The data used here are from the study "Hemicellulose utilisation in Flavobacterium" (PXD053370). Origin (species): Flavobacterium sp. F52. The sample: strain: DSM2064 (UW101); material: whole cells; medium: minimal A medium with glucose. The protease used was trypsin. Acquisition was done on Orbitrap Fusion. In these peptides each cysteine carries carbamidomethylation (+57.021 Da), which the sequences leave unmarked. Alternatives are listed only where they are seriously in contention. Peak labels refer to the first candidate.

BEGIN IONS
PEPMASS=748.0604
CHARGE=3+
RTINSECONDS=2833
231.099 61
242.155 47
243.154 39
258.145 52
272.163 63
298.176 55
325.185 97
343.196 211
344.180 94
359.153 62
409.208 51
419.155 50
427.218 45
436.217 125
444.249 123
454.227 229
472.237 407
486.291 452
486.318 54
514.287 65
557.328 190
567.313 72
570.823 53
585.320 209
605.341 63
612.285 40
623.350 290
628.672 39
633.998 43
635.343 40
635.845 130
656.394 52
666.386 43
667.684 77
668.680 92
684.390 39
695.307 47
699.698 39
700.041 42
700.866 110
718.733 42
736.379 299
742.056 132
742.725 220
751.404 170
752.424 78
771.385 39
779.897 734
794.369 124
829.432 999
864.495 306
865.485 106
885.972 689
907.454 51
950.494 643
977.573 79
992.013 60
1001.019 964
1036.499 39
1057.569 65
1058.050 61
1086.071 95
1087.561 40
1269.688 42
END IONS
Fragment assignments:
829.432	y14++
1001.019	y17++
779.897	y13++
885.972	y15++
950.494	y16++
486.291	y4
472.237	b5
864.495	y7
736.379	y12++
623.350	y5
454.227	b5-H2O
343.196	b4
585.320	b6
557.328	a6
751.404	y6
742.056	prec-H2O+++
700.866	y11++
325.185	b4-H2O
1086.071	y19++
344.180	ITE internal
977.573	y8
667.684	y17+++
567.313	b6-H2O
1057.569	y18++
605.341	y5-H2O
570.823	y9++
258.145	VSA internal
656.394	a7
419.155	SAME internal
666.386	b7-H2O
1269.688	y10
635.343	y10++
684.390	b7
771.385	y13-NH3++
Best match: AGITEIVSAMEYLIQHPEIK
Estimated probability: 99%
Calculated monoisotopic mass: 2241.1715 Da
Intensity explained: 80%
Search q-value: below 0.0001
Protein: Peptidase T (pepT, A0ABY0LKM9)
Protein positions: 144-163
Precursor neutral mass: 2241.159 Da